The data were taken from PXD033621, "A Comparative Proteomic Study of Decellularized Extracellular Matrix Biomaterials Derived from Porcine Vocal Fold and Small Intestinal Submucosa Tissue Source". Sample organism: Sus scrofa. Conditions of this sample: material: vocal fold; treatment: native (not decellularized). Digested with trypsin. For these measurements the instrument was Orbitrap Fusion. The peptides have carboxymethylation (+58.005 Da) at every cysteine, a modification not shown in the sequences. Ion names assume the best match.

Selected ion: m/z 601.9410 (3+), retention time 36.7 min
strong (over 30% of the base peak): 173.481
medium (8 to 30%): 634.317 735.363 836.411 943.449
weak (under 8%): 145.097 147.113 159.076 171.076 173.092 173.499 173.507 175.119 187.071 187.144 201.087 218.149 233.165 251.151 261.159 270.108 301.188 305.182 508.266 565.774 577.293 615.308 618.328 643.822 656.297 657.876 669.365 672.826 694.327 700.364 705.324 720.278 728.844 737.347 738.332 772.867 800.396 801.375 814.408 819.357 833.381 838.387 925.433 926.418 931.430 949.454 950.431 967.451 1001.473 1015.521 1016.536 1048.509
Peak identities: {"147.113": "y1 +K", "218.149": "y2 +A", "305.182": "y3 +S", "577.293": "y6 +GQS", "634.317": "y7 +G", "735.363": "y8 +T", "836.411": "y9 +T", "967.451": "y10 +M", "187.071": "b2 +AD", "950.431": "y10-NH3", "1048.509": "y11-H2O", "270.108": "b3-H2O", "720.278": "b7-H2O", "819.357": "b8-H2O", "159.076": "a2"}
Candidate: ADTAEYSVMTTGGQSSAK, very strong
Mods: none
Precursor mass error: +1.1 ppm
Intensity explained: 20%
Backbone bonds with an ion: 9 of 17
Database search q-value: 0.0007
Order not fixed by the main ion series: A1-D2, T3-V8, G13-S15